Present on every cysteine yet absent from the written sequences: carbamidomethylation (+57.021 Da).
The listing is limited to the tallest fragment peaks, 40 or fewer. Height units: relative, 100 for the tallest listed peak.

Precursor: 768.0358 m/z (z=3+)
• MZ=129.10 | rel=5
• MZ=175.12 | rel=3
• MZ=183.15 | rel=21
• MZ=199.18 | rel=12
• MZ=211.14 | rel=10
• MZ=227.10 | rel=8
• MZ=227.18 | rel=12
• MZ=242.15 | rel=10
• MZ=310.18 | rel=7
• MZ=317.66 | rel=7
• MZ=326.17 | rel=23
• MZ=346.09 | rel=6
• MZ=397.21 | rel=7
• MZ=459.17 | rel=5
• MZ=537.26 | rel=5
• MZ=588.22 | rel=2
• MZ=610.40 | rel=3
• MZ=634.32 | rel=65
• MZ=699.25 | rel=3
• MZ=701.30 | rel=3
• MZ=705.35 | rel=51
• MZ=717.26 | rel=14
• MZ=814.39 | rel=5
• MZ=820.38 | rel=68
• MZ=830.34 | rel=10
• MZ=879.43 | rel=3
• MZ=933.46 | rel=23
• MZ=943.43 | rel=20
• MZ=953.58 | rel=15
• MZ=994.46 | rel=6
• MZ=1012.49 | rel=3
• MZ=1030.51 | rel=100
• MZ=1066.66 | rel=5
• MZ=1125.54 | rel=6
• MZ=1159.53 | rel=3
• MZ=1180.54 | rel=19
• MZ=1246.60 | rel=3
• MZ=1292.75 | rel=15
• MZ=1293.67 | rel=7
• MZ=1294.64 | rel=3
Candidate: LLLDDDEELSEPIDAPSTSSR (confidence 0.99)
Matched intensity: 77%; Bond coverage: 11 of 20; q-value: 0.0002; Source protein: Glutathione S-transferase C-terminal domain-containing protein homolog (LOC113508878, A0A7E5X3N4); Residues: 407-427; Taxon: Trichoplusia ni; Measured neutral mass: 2301.086 Da; Order not shown by the fragments: L3-E7, S10-E11, S17-S20
Matched peaks: 1030.51 = y10 | 820.38 = y8 | 634.32 = y6 | 705.35 = y7 | 933.46 = y9 | 326.17 = internal PID | 183.15 = internal PI-CO | 943.43 = b8 | 227.18 = b2 | 199.18 = a2 | 211.14 = internal PI | 227.10 = internal EP | 317.66 = y6²⁺ | 397.21 = internal PIDA | 346.09 = internal DDD | 1125.54 = b10-H2O | 459.17 = internal LDDD | 537.26 = y5 | 814.39 = b7 | 1246.60 = y12 | 175.12 = y1

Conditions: Organisms in this study: Spodoptera frugiperda and Trichoplusia ni. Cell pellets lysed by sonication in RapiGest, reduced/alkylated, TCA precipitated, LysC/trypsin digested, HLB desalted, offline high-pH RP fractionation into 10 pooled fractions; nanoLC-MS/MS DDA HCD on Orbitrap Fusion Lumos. Experimental condition: strain: High Five; material: cells; extract: tryptic peptides, high pH reversed-phase prefractionated; method: MaxQuant Andromeda peak list, HCD FTMS. The proteins underwent trypsin digestion. Fragment m/z values are singly charged equivalents where a charge could be assigned, and as recorded otherwise.